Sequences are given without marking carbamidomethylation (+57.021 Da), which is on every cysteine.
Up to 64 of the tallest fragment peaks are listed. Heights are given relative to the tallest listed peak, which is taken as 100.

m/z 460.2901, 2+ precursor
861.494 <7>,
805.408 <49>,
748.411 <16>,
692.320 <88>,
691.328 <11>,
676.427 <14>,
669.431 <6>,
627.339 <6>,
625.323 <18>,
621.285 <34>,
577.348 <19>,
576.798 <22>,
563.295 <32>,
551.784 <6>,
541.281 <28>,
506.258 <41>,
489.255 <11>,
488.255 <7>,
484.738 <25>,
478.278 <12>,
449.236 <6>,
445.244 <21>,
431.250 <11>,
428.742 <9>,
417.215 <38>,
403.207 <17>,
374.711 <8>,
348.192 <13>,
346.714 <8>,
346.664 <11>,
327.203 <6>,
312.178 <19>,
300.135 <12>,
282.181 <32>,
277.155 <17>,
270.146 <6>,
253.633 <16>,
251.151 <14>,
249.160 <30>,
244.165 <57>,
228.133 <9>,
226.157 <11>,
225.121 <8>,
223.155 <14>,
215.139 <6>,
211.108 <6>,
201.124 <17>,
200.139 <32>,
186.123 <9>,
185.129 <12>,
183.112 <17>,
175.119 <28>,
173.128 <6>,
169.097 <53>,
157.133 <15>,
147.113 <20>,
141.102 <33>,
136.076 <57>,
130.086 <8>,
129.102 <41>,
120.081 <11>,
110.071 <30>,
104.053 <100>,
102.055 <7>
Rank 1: HINLVVPK
Estimated confidence: 0.90
Mods: none | Chemical formula: C43H74N12O10 | Monoisotopic mass: 918.5651 Da | Matched intensity: 17% | Observed mass: 918.566 Da
Matched peaks: 110.071 imm H, 129.102 y1-H2O, 130.086 y1-NH3, 147.113 y1, 223.155 a2, 226.157 y2-H2O, 244.165 y2, 251.151 b2, 478.278 b4, 577.348 b5, 669.431 y6
Probably co-isolated: MPALYIADGHHR (3+, m/z 460.90): 175.119 y1, 312.178 y2, 449.236 y3, 506.258 y4, 621.285 y5, 692.320 y6, 805.408 y7

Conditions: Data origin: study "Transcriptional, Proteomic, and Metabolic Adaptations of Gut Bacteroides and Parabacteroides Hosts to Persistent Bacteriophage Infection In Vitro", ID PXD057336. Enzyme used for proteolysis: trypsin. Spectra were acquired by HCD fragmentation; the instrument was Orbitrap Exploris 480.